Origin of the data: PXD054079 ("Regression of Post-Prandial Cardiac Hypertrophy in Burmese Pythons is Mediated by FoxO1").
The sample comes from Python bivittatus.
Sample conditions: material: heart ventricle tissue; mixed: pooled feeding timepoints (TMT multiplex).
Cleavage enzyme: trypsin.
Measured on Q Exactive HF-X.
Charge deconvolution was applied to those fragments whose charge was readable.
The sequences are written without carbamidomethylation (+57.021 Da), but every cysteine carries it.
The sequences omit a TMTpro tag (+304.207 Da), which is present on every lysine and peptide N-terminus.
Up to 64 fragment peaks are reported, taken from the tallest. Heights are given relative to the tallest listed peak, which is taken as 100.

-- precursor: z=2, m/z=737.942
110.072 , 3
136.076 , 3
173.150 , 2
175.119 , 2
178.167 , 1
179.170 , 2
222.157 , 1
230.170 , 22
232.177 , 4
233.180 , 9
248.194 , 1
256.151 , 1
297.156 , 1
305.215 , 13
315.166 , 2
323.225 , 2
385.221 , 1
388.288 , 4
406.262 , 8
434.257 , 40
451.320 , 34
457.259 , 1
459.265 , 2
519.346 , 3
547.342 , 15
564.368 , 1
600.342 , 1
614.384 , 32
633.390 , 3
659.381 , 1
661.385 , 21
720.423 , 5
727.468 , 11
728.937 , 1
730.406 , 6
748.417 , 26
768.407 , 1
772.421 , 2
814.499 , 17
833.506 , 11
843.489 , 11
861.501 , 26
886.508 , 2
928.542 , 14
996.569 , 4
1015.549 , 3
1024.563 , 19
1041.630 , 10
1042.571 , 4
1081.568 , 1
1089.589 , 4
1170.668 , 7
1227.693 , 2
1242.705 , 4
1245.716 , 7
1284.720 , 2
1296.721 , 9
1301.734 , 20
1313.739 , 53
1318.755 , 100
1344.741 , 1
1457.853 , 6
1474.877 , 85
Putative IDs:
1. ELNSLYK: 0.50
2. EINSLYK: 0.50
Neutral mass: 1473.869 Da
Annotation, assuming the first:
- 451.320: y(1)
- 614.384: y(2)
- 727.468: y(3)
- 814.499: y(4)
- 928.542: y(5)
- 1041.630: y(6)
- 434.257: b(1)
- 547.342: b(2)
- 661.385: b(3)
- 748.417: b(4)
- 861.501: b(5)
- 1024.563: b(6)
- 730.406: b(4)-H2O
- 843.489: b(5)-H2O
- 406.262: a(1)
- 519.346: a(2)
- 633.390: a(3)
- 720.423: a(4)
- 833.506: a(5)
- 996.569: a(6)
- 728.937: precursor-H2O++
- 1474.877: precursor
- 297.156: internal-LNS-H2O
- 315.166: internal-LNS
- 136.076: imm(Y)
- 305.215: whole tag